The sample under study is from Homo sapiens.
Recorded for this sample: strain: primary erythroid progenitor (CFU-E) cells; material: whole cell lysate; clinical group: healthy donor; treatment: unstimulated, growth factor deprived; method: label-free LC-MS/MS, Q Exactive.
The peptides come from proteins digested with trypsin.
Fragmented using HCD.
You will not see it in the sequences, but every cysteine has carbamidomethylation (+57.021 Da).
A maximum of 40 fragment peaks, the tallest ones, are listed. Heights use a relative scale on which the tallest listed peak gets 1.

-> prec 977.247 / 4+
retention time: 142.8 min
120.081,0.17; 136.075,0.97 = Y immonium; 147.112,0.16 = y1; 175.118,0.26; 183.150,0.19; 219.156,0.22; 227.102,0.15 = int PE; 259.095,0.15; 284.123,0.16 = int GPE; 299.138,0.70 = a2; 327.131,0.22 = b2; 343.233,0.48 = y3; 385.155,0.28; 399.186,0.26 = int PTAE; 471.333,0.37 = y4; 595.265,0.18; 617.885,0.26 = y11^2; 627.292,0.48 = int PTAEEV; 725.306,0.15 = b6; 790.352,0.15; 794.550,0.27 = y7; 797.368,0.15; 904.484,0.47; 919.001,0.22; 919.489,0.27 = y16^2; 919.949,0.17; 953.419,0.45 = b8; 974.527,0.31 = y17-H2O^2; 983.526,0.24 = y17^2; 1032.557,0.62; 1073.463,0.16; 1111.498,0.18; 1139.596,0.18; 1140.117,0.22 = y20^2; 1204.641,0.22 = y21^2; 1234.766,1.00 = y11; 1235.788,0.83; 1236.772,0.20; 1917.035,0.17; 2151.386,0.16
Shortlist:
1. YYPTAEEVYGPEVETIVQEEDTQ[+0.9840]PLTEPIIKPVK 0.35
2. YYPTAEEVYGPEVETIVQEEDTQPLTEPIIKPVK via the M+1 peak 0.30
3. YYPTAEEVYGPEVETIVQ[+0.9840]EEDTQPLTEPIIKPVK 0.25
Species: Homo sapiens